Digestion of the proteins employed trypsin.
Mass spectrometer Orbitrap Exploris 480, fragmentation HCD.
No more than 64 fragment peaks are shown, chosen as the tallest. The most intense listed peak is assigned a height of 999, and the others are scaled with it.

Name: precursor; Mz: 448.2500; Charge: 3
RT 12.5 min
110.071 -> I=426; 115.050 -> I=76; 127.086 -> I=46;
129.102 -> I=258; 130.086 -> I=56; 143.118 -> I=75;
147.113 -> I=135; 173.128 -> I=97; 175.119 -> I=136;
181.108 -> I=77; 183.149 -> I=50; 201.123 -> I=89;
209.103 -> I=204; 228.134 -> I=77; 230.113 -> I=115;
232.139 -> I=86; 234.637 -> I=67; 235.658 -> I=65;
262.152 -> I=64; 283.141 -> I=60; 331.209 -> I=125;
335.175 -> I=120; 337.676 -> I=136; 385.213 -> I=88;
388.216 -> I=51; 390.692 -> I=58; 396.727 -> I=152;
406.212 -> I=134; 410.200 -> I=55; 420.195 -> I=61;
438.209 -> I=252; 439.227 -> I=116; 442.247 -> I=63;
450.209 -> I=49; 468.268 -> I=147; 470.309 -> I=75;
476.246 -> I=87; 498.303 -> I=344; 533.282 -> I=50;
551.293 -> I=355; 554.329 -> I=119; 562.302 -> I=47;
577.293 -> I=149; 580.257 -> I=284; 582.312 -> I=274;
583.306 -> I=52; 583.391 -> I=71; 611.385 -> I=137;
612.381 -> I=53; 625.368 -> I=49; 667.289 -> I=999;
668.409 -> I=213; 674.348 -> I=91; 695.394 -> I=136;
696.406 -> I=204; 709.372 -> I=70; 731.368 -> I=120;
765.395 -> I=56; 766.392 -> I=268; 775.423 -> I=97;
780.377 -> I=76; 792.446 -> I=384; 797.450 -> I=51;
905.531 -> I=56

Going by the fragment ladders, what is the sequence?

For the precursor at m/z 448.2500 in charge state 3+, the neutral mass is 1341.728 Da.

From the C-terminus, the y series, with water plus one proton (19.018) as its origin:
y1 175.119: +156.101 = R
y2 232.139: +57.020 = G
y3 331.209: +99.070 = V
y4 468.268: +137.059 = H
y5 582.312: +114.044 = N
y6 695.394: +113.082 = L/I
y7 792.446: +97.052 = P
y8 905.531: +113.085 = L/I
Between the last y ion and the whole peptide (MH+): 437.20 = an unresolved gap

b series (read from the N-terminus; start 1.007, a proton):
b2 209.103: +208.096 = maybe A + H; order not shown
b4 438.209: +229.106 = maybe Q + T; order not shown
b5 551.293: +113.084 = L/I

Together the steps give <gap 208.096><gap 229.106>LPLNHVGR, with each open stretch written as its mass. Mass does not tell L from I, so L stands for either.

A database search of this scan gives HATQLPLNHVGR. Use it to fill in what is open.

The gap of 208.096 is HA, calculated 208.096.
The gap of 229.106 is TQ, calculated 229.106.
Peptide mass: 1341.727 Da (calculated).

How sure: 99%
Peaks accounted for: y1 +R 175.12; y2 +G 232.14; y3 +V 331.21; y4 +H 468.27; y4 2+ 234.64; y5 +N 582.31; y6 +L 695.39; y7 +P 792.45; y7 2+ 396.73; y8 +L 905.53; b2 +HA 209.10; b4 +TQ 438.21; b5 +L 551.29; y7-NH3 775.42; y7-NH3 2+ 388.22; b4-H2O 420.20; b5-H2O 533.28; a2 181.11; prec-H2O 3+ 442.25; imm H 110.07
Probable co-eluting peptide: VRELLGPTNSQK (3+, m/z 447.92): y1 147.11; y4 476.25; b4 498.30; y5 577.29; b5 611.39; b6 668.41; y6 674.35; y7 731.37